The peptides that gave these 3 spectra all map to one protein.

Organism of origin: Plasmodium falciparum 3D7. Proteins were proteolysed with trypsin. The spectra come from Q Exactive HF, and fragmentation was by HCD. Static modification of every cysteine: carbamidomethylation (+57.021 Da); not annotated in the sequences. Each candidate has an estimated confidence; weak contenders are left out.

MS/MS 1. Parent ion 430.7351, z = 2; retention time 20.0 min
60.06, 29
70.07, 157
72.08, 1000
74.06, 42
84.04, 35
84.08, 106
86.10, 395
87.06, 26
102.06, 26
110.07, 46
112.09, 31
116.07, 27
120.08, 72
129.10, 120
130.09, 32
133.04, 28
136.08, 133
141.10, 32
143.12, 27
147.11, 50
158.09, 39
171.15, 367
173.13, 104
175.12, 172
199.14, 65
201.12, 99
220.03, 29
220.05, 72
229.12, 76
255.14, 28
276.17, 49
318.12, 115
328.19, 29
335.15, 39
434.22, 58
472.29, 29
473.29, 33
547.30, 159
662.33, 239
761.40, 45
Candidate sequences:
1) VVDLVCR 99%
Annotated peaks:
| m/z | ion |
|---|---|
| 72.08 | imm V |
| 86.10 | imm L/I |
| 112.09 | imm R-NH3 |
| 133.04 | imm C(cam) |
| 158.09 | y1-NH3 |
| 171.15 | a2 |
| 175.12 | y1 |
| 199.14 | b2 |
| 201.12 | int DL-CO |
| 229.12 | int DL |
| 318.12 | y2-NH3 |
| 328.19 | int VDL |
| 335.15 | y2 |
| 434.22 | y3 |
| 547.30 | y4 |
| 662.33 | y5 |
| 761.40 | y6 |

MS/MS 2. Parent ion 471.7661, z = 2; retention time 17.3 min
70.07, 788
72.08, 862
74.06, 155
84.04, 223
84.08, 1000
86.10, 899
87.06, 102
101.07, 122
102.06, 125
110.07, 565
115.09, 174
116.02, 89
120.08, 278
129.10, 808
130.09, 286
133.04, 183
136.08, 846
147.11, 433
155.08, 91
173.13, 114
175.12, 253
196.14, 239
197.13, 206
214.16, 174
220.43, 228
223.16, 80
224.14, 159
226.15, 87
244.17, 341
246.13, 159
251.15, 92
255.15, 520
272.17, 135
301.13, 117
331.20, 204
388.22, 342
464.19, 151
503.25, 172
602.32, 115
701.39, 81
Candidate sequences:
1) QLVVDGPSK 98%
Annotated peaks:
| m/z | ion |
|---|---|
| 70.07 | imm P |
| 72.08 | imm V |
| 84.04 | imm Q-NH3 |
| 84.08 | imm K-NH3 |
| 86.10 | imm L/I |
| 101.07 | a1 |
| 129.10 | y1-H2O |
| 130.09 | y1-NH3 |
| 147.11 | y1 |
| 214.16 | a2 |
| 224.14 | b2-H2O |
| 331.20 | y3 |
| 388.22 | y4 |
| 503.25 | y5 |
| 602.32 | y6 |
| 701.39 | y7 |

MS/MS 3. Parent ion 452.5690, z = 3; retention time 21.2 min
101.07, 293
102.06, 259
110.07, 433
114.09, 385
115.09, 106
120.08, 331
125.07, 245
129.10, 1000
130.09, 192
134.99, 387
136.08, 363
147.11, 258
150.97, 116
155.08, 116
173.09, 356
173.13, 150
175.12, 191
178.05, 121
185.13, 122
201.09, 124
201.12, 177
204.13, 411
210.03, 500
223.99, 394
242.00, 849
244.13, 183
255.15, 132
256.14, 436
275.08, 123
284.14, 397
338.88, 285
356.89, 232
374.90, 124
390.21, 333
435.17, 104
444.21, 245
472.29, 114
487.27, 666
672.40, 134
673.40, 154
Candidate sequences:
1) AEKDPSQIPWGK 99%
Annotated peaks:
| m/z | ion |
|---|---|
| 101.07 | imm Q |
| 102.06 | imm E |
| 129.10 | y1-H2O |
| 130.09 | y1-NH3 |
| 147.11 | y1 |
| 173.09 | a2 |
| 201.09 | b2 |
| 204.13 | y2 |
| 390.21 | y3 |
| 444.21 | b4 |
| 487.27 | y4 |

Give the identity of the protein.
Glyceraldehyde-3-phosphate dehydrogenase (PF3D7_1462800, Q8IKK7).

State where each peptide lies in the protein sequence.
AEKDPSQIPWGK (78-89), QLVVDGPSK (186-194), VVDLVCR (245-251).

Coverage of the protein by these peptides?
Residues covered: 28; residues in the protein: 337; coverage: 8%.